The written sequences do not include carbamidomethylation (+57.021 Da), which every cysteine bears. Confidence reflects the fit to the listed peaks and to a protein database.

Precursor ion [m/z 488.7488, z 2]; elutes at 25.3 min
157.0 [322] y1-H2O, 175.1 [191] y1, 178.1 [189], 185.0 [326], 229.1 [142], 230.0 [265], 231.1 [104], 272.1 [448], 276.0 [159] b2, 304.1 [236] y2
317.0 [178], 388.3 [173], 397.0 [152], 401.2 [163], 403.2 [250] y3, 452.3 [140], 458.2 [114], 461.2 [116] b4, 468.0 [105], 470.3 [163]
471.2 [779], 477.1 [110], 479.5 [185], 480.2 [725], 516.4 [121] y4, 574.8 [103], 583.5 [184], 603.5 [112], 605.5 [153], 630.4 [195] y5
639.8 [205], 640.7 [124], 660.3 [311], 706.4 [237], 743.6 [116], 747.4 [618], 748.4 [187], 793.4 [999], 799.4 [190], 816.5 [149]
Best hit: QM(ox)ANIVER
P(correct): 0.99
Runners-up: nothing close
Modified residues: oxidation on M2
Chemical formula: C39H69N13O14S
Error: +2.3 ppm
Share of listed intensity explained: 16%
Bonds covered: 6 of 7
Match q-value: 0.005
Measured neutral mass: 975.483 Da

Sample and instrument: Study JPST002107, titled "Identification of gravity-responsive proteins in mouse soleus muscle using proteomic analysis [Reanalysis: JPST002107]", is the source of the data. The specimen is from Mus musculus. Recorded for this sample: strain: C57BL/6J; material: soleus muscle; treatment: spaceflight. The digesting enzyme was trypsin. MS used: LTQ Orbitrap Elite. Fragment masses are of low resolution, good to about 0.5 m/z.